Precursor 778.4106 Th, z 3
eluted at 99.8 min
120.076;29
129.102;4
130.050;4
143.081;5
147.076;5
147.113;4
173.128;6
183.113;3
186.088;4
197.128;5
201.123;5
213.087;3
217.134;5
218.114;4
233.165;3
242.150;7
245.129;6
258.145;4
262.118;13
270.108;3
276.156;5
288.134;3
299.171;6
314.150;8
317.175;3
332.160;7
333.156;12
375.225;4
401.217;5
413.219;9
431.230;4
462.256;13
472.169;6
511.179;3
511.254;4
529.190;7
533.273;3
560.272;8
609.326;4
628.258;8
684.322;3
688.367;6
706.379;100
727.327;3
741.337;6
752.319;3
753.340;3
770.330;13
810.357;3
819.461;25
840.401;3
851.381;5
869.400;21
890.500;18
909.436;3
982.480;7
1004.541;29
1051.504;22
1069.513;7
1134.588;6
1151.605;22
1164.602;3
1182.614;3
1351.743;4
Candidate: AAVGPDSGDVISIFNALPFSVEK
Est. probability: 99%
PTMs: none
Formula: C106H165N25O34
Theoretical neutral mass: 2332.1951 Da
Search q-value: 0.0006
From protein: Uncharacterized protein (MELA_02082, A0A564ZLG0)
Protein positions: 496-518
Species: Candidatus Methylomirabilis
Identified fragments:
706.379,y6
1004.541,y9
819.461,y7
1051.504,b12-H2O
1151.605,y10
869.400,b10
890.500,y8
262.118,int. FN
770.330,b9
462.256,y4
333.156,int. FNA
314.150,int. PFS-H2O
560.272,int. PFSVE
982.480,b11
332.160,int. PFS
1069.513,b12
242.150,b3
299.171,b4
173.128,int. IS-CO
245.129,int. PF
1134.588,y10-NH3
472.169,int. PDSGD
688.367,y6-H2O
276.156,y2
143.081,b2
201.123,int. IS
851.381,b10-H2O
217.134,int. PF-CO
258.145,y2-H2O
609.326,y5
147.113,y1
431.230,int. PFSV
375.225,y3
186.088,int. NA
511.254,b6
1351.743,y12
129.102,y1-H2O
183.113,int. IS-H2O
1164.602,b13-H2O
270.108,int. GPD
752.319,b9-H2O
213.087,int. PD
1182.614,b13

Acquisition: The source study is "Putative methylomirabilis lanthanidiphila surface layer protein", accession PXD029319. The analysed material came from Candidatus Methylomirabilis lanthanidiphila. The sample: material: enriched S-layer patches from bioreactor enrichment culture; medium: nitrite mineral medium with methane; extract: S-layer enrichment (SDS boiling, ultracentrifugation). Digestion enzyme: trypsin. Instrument for these spectra: Q Exactive.